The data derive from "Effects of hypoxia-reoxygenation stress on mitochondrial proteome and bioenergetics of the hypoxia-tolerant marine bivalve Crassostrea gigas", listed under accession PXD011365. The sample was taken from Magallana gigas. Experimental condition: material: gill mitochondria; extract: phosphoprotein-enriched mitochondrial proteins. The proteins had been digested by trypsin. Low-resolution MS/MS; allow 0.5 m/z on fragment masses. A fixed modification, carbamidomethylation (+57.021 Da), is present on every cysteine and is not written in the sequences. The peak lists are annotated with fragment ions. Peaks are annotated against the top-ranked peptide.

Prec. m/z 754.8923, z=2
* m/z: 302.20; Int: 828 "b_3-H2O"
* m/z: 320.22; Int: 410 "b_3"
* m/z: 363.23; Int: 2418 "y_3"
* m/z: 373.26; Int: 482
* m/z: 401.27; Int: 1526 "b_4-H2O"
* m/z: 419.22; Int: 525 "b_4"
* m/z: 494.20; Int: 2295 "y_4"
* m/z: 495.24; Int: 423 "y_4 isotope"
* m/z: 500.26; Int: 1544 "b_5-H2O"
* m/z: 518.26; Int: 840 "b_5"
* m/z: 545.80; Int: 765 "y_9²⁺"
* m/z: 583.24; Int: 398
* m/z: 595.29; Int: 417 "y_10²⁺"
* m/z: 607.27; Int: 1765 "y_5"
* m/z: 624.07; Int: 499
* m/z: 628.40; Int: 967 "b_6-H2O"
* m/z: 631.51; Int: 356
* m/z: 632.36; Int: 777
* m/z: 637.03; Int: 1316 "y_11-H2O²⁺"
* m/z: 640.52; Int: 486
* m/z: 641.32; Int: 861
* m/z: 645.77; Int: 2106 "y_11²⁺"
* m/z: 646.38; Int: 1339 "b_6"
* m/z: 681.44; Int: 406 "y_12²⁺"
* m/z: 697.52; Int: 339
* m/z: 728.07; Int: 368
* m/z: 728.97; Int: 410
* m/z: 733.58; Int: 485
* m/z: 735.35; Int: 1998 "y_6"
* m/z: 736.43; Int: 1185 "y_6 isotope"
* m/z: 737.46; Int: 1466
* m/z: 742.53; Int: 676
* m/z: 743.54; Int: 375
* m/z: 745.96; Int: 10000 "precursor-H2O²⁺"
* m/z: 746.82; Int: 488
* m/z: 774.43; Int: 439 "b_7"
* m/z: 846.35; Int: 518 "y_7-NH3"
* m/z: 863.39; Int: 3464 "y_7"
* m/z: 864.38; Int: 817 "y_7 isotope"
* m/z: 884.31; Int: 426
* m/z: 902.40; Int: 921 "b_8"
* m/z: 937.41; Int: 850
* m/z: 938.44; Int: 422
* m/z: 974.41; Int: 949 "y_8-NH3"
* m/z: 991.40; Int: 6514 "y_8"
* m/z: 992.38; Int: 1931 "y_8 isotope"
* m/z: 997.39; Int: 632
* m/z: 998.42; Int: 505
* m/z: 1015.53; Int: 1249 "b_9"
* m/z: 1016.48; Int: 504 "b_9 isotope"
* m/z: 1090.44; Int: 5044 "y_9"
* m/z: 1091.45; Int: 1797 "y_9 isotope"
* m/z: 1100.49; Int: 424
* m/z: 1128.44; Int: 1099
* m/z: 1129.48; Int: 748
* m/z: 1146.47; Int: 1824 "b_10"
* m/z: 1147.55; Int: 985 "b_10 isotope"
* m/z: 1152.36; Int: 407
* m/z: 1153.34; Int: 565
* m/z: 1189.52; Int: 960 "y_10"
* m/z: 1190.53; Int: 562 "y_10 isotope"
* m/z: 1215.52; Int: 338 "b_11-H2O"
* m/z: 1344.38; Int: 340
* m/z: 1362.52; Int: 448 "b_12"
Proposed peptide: FATVVQQQLMSEK (99%)
Modified residues: none | Calculated monoisotopic mass: 1507.7705 Da | Bonds covered: 11 of 12 | Residues the ladder does not order: S11-E12